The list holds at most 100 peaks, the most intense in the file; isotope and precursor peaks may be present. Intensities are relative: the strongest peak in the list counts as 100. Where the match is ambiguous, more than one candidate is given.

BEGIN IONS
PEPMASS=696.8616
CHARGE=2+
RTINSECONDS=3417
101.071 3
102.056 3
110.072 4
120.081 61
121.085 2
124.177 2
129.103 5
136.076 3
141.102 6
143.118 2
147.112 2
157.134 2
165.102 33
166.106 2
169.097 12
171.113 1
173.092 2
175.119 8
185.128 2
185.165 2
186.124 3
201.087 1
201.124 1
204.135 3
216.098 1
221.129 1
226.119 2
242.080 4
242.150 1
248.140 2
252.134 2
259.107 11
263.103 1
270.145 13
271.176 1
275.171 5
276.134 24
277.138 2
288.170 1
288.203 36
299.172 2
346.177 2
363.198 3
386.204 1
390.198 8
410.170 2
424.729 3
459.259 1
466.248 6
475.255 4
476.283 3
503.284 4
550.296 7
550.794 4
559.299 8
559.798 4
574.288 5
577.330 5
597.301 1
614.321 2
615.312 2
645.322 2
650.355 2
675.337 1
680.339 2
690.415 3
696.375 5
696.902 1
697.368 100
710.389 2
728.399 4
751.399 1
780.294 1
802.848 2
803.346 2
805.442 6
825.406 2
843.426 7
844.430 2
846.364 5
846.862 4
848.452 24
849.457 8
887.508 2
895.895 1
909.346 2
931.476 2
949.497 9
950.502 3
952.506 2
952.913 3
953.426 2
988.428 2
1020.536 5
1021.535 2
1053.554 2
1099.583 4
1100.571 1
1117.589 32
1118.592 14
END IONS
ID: FQPATPTFLN(+0.98)AGK (confidence 0.99)
Modified residues: deamidation on N10
Molecular formula: C65H97N15O19
Theoretical neutral mass: 1391.7085 Da
Precursor mass error: +0.1 ppm
Explained intensity: 52%
Bonds covered: 11 of 12
Source protein: Ribonucleoside-diphosphate reductase (Pden_4377, A1BA97)
Position in protein: 153-165
Neutral mass: 1391.709 Da
Order taken from the database: F1-Q2
Assignments:
mz,ion
147.112,y1 +K
204.135,y2 +G
275.171,y3 +A
390.198,y4 +N(+0.98)
503.284,y5 +L
650.355,y6 +F
751.399,y7 +T
848.452,y8 +P
424.729,y8^2+
949.497,y9 +T
475.255,y9^2+
1020.536,y10 +A
1117.589,y11 +P
559.299,y11^2+
276.134,b2 +FQ
129.103,y1-H2O
186.124,y2-H2O
466.248,y9-H2O^2+
1099.583,y11-H2O
1100.571,y11-NH3
550.296,y11-H2O^2+
614.321,y12-H2O^2+
259.107,b2-NH3
248.140,a2
141.102,int(PA-CO)
169.097,int(PA)
173.092,int(AT)
226.119,int(QP)
252.134,int(PAT-H2O)
270.145,int(PAT)
346.177,int(PTF)
459.259,int(PTFL)
574.288,int(PTFLN(+0.98))
615.312,int(PATPTF)
645.322,int(PTFLN(+0.98)A)
101.071,immonium Q
120.081,immonium F
121.085,immonium F isotope
277.138,b2 isotope
550.794,y11-H2O^2+ isotope
559.798,y11^2+ isotope
849.457,y8 isotope
950.502,y9 isotope
1021.535,y10 isotope
1118.592,y11 isotope

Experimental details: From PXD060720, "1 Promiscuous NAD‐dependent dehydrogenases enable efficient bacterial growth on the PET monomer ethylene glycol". Species sampled: Paracoccus denitrificans SD1. Digestion of the proteins employed trypsin. MS2 spectra: HCD, acquired on Orbitrap Exploris 480.